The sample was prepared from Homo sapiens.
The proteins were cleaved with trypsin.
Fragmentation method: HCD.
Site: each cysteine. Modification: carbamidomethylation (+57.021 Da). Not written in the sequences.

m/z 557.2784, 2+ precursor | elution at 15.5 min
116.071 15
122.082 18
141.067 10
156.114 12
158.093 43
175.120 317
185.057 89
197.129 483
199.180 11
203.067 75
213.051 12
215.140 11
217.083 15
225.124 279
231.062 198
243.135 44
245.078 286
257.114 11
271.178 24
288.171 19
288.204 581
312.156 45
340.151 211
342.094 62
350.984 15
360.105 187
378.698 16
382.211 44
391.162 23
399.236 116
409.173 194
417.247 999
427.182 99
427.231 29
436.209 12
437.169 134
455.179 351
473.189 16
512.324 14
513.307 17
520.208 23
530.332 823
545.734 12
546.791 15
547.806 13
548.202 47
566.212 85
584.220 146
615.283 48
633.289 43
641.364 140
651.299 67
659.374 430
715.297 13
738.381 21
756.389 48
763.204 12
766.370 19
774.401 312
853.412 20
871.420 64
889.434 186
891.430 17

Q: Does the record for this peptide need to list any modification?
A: Yes, it bears cyclisation to pyroglutamate on the N-terminus.

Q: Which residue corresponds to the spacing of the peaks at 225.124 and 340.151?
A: The observed gap, 115.027, agrees with the residue mass of aspartate (D), 115.027.

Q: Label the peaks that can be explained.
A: y1 +R at 175.12, y2 +L at 288.20, y3 +E at 417.25, y4 +I at 530.33, y5 +E at 659.37, y6 +D at 774.40, y7 +D at 889.43, b2 +[Gln->pyro-Glu]-QL at 225.12, b3 +D at 340.15, b4 +D at 455.18, b5 +E at 584.22, y1-NH3 at 158.09, y2-NH3 at 271.18, y3-H2O at 399.24, y4-H2O at 512.32, y4-NH3 at 513.31, y5-H2O at 641.36, y6-H2O at 756.39, y6-H2O²⁺ at 378.70, y7-H2O at 871.42, y7-H2O²⁺ at 436.21, b4-H2O at 437.17, b5-H2O at 566.21, a2 at 197.13, a3 at 312.16, a4 at 427.18, internal-DD-CO at 203.07, internal-EI-CO at 215.14, internal-DE-CO at 217.08, internal-DD at 231.06, internal-EI at 243.14, internal-DE at 245.08, internal-DDE-H2O at 342.09, internal-DDE at 360.11, internal-LDDE at 473.19

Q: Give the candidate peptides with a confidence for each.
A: {"[Gln->pyro-Glu]-QLDDEIELR": "99%"}

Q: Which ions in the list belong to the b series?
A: b2, b3, b4 and b5.

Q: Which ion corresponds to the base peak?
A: m/z 417.247 is due to y3, that is, the last 3 residues (ELR), charge 1+.